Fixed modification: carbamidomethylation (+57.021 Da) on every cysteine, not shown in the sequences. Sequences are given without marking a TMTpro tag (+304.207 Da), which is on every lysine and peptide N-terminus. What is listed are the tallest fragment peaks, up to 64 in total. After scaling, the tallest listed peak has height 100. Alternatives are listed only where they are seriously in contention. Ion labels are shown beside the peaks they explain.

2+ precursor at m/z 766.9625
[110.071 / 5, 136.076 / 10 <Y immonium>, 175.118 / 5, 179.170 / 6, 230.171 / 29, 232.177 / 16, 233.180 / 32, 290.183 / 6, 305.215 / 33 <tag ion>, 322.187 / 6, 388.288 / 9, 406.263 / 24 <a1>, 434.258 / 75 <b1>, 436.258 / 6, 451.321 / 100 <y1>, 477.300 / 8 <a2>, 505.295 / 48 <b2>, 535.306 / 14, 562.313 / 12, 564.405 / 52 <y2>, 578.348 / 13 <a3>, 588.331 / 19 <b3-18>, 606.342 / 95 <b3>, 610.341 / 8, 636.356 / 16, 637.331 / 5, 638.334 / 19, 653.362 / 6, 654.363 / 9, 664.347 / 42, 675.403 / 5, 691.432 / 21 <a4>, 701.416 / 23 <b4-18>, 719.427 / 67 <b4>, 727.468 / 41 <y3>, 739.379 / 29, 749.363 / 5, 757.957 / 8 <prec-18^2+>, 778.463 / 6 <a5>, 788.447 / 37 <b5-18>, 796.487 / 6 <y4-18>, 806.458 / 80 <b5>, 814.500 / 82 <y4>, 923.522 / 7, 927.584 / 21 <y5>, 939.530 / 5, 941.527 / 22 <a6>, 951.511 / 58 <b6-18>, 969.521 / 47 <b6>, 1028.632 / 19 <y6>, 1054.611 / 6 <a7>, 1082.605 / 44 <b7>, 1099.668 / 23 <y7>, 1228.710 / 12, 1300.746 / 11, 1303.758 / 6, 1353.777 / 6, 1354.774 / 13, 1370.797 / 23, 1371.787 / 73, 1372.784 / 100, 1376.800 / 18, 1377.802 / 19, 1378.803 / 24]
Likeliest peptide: EATISYIK
Match probability: 0.99
Monoisotopic mass: 1531.9107 Da
Precursor error: -0.2 ppm
Bonds covered: 7 of 7
Taxon: Homo sapiens
Precursor neutral mass: 1531.910 Da

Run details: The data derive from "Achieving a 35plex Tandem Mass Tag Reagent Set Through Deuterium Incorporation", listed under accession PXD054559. The sample material stems from Homo sapiens. Sample details: material: cells. Digestion protease: trypsin. Note that fragmentation was by HCD.